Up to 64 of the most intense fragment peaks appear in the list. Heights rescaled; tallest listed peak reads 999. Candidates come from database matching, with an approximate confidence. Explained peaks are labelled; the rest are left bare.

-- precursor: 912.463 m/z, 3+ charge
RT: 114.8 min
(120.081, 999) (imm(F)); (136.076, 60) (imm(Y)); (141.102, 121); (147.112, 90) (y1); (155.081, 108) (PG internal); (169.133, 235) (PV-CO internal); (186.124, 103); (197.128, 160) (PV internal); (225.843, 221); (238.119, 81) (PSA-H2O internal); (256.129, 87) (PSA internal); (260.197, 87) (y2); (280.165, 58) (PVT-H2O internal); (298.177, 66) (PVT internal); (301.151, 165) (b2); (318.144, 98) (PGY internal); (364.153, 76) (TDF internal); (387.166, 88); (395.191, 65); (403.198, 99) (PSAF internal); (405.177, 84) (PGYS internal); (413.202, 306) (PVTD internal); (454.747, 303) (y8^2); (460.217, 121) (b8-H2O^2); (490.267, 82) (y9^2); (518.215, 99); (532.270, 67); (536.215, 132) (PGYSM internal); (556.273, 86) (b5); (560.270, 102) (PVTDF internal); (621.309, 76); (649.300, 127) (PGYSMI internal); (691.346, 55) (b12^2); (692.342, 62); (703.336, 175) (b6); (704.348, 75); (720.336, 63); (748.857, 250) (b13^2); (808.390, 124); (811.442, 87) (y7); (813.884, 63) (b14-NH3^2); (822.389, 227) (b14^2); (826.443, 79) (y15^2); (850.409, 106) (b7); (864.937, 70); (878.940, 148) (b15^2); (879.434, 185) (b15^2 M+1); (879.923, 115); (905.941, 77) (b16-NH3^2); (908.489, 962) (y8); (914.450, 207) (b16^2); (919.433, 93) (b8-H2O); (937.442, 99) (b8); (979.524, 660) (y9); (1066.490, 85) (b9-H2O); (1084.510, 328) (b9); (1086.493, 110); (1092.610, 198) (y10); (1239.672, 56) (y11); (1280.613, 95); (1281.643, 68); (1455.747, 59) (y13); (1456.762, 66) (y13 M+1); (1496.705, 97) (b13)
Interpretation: K(+57.02)DPSAFFSFPVTDFIAPGYSMIIK
Probability correct: 0.80
Also possible: (+57.02)-KDPSAFFSFPVTDFIAPGYSMIIK, 0.05
Neutral mass: 2734.367 Da

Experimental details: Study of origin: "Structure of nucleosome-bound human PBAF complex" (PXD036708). Sampled organism(s): Homo sapiens. The sample: strain: Expi293F; material: purified recombinant PBAF complex bound to acetylated nucleosome; treatment: DSS cross-linking with ADP-BeF3. Digestion: trypsin. Peptides were fragmented with HCD and the spectra were recorded on Q Exactive.